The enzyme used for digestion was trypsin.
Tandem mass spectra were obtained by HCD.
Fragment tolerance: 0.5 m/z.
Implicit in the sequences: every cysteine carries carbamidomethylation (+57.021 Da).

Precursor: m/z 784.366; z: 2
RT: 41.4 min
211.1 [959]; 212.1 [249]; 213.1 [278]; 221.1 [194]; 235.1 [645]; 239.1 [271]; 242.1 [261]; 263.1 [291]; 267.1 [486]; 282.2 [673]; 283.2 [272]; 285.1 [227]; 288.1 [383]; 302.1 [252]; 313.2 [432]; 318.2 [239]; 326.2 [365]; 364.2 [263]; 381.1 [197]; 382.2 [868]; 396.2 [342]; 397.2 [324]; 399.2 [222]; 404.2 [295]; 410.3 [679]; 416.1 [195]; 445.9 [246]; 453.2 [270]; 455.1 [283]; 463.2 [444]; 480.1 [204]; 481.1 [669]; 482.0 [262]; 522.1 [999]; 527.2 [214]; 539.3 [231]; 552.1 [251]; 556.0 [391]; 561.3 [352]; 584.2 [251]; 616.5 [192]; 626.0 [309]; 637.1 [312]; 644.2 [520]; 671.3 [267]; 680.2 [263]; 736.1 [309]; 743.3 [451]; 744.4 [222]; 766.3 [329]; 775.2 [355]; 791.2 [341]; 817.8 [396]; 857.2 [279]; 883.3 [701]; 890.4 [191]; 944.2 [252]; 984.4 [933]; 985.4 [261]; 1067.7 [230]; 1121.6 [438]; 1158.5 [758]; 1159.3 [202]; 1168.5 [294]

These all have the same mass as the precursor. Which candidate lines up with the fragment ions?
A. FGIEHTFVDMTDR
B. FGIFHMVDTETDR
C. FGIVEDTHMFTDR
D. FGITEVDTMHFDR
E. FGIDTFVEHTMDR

A, peptide FGIEHTFVDMTDR. b and y ions that find a matching peak: 10 for A, 4 for B, 2 for C, 2 for D and 3 for E.

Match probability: 99%
Fragment ions:
ion	m/z
b3	318.2
y4	522.1
y9^2+	561.3
b5	584.2
y10^2+	626.0
y5	637.1
y6	736.1
parent-H2O^2+	775.2
y7	883.3
y8	984.4
y8 iso1	985.4
y9	1121.6